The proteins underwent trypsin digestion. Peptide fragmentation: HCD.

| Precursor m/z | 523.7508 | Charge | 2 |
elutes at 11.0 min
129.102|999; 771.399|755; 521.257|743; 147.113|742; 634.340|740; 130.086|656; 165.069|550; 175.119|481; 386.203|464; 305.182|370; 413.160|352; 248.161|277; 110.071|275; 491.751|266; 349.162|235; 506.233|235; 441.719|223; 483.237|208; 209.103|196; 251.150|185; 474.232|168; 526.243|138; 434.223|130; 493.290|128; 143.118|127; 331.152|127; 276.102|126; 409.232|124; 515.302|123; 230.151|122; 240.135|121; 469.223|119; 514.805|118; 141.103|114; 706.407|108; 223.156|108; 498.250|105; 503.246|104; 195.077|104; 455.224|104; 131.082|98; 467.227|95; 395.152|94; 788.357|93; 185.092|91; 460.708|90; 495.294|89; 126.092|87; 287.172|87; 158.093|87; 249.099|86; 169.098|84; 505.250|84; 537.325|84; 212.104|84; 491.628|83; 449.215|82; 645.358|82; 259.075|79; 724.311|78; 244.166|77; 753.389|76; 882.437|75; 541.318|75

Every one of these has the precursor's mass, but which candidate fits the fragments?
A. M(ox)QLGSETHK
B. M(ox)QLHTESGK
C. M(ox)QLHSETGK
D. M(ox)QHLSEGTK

D fits best. Ion matches (b and y): 4 for A, 6 for B, 8 for C and 11 for D.

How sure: firm, 99%
Assignments:
* 110.07 = H immonium
* 129.10 = y1-H2O
* 130.09 = y1-NH3
* 147.11 = y1
* 209.10 = y4-NH3 2+
* 212.10 = b2-CH4SO
* 223.16 = internal HL-CO
* 230.15 = y2-H2O
* 248.16 = y2
* 251.15 = internal HL
* 259.08 = b2-NH3
* 276.10 = b2
* 287.17 = y3-H2O
* 305.18 = y3
* 349.16 = b3-CH4SO
* 386.20 = y7 2+
* 395.15 = b3-H2O
* 413.16 = b3
* 434.22 = y4
* 441.72 = y8-NH3 2+
* 467.23 = internal HLSE
* 491.75 = precursor-CH4SO 2+
* 498.25 = a4
* 503.25 = y5-H2O
* 521.26 = y5
* 526.24 = b4
* 634.34 = y6
* 724.31 = b6-H2O
* 753.39 = y7-H2O
* 771.40 = y7
* 882.44 = y8-NH3